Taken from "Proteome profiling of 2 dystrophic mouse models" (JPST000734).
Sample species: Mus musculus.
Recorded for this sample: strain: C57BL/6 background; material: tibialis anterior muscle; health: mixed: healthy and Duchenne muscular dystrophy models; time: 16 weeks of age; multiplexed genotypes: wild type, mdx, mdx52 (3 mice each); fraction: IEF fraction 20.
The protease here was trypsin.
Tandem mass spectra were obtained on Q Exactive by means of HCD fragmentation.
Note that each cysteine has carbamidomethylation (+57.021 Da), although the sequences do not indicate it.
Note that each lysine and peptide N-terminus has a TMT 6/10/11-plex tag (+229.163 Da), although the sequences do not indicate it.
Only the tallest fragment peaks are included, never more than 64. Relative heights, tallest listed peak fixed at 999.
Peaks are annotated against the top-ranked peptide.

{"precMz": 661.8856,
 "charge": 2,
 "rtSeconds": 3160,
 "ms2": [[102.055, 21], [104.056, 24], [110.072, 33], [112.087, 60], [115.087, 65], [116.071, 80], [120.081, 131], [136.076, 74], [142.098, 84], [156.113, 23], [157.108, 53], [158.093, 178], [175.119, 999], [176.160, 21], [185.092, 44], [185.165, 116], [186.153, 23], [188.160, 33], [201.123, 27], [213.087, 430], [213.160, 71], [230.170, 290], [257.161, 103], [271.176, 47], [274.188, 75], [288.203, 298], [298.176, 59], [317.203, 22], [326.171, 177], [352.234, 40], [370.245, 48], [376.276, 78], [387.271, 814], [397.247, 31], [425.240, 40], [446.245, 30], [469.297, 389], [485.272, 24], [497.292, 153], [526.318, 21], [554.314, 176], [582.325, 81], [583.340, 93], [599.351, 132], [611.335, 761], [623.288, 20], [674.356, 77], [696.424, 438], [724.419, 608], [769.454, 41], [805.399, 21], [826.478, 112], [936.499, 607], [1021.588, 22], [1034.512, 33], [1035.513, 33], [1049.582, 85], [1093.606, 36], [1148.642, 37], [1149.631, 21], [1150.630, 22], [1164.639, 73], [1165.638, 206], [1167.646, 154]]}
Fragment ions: {"y1 +R": 175.119, "y2 +V": 274.188, "y3 +I": 387.271, "y5 +PD": 599.351, "y7 +GL": 769.454, "y8 +G": 826.478, "b3 +D[Dehydrated]GL": 497.292, "b4 +G": 554.314, "b5 +G": 611.335, "b6 +L": 724.419, "b8 +PD": 936.499, "b9 +I": 1049.582, "b10 +V": 1148.642, "y1-H2O": 157.108, "y1-NH3": 158.093, "y2-NH3": 257.161, "y3-NH3": 370.245, "y4-NH3": 485.272, "y5-NH3": 582.325, "a3": 469.297, "a4": 526.318, "a5": 583.340, "a6": 696.424, "a9": 1021.588, "internal-PD-CO": 185.092, "internal-IV-CO": 185.165, "internal-PD": 213.087, "internal-IV": 213.160, "internal-LPD": 326.171, "internal-PDIV": 425.240, "imm(R-NH3)": 112.087, "tag ion": 230.170}
Peptide call: D[Dehydrated]GLGGLPDIVR, probable, 85%; alternatively other, outside chance, 15%
PTMs: dehydration on D1; Formula: C56[13C]4H100N15[15N]O17; Theoretical neutral mass: 1321.7557 Da; Precursor error: +0.7 ppm; Backbone bonds with an ion: 7 of 10; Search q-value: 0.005; Organism: Mus musculus; Order not fixed by the main ion series: D1-L3, P7-D8